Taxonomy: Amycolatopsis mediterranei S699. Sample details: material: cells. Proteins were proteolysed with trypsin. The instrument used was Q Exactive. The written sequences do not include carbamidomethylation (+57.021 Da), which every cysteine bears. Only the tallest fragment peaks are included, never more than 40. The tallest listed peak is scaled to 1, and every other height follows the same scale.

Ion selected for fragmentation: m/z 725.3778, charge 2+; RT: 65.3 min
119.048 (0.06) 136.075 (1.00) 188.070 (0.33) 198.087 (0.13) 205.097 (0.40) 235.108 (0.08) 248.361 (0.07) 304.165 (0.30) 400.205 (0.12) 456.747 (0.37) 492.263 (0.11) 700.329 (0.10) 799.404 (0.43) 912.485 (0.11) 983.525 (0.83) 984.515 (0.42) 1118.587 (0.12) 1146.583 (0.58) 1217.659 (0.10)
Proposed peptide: RNSVGGEVLAYVW - very high
Elemental formula: C66H100N18O19
Mass error: -0.1 ppm
Source protein: Small ribosomal subunit protein uS8 (rpsH, A0A9R0NRA1)
Protein positions: 120-132
Observed mass: 1448.741 Da
Annotation:
m/z 136.075: imm(Y)
m/z 205.097: y1
m/z 235.108: int AY
m/z 304.165: y2
m/z 400.205: b8^2
m/z 456.747: b9^2
m/z 492.263: b10^2
m/z 700.329: b7
m/z 799.404: b8
m/z 912.485: b9
m/z 983.525: b10
m/z 1118.587: a11
m/z 1146.583: b11